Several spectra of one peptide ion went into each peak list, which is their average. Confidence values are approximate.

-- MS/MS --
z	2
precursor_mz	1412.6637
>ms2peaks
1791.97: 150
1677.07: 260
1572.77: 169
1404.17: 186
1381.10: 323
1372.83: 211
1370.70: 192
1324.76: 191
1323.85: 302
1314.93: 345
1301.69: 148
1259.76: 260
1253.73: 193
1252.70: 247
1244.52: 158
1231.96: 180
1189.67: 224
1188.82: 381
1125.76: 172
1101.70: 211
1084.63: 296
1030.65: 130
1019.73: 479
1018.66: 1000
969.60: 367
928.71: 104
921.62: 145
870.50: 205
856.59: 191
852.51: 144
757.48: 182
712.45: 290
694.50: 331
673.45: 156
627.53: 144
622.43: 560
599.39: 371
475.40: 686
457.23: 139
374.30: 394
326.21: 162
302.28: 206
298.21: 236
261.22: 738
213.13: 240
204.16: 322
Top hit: LPSPMGESAVDC[Carbamidomethyl]GSLASM[Oxidation]PDIAFTIGGK
Confidence: near certain, 99%
Molecular formula: C120H194N30O42S3
Theoretical neutral mass: 2823.3129 Da
Residues the ladder does not order: L1-S3, P4-E7, S8-A9, S14-L15, S17-M18, D20-A22, G27-K28
Annotated peaks: 1018.66 [y10]; 261.22 [y3]; 475.40 [y5]; 622.43 [y6]; 1019.73 [y10 isotope]; 374.30 [y4]; 969.60 [b10]; 694.50 [b7-H2O]; 204.16 [y2]; 1323.85 [y13]; 1084.63 [b11]; 712.45 [b7]; 1252.70 [y12]; 298.21 [b3]; 870.50 [b9]; 1253.73 [y12 isotope]; 1370.70 [b14-H2O]; 1324.76 [y13 isotope]; 1572.77 [b16]; 1244.52 [b12]; 1301.69 [b13]; 921.62 [y9]; 852.51 [b9-H2O]; 928.71 [y18(2+)]

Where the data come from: The sample was taken from Zea mays. MS2 fragmentation method: HCD. Fragment masses are of low resolution, good to about 0.5 m/z.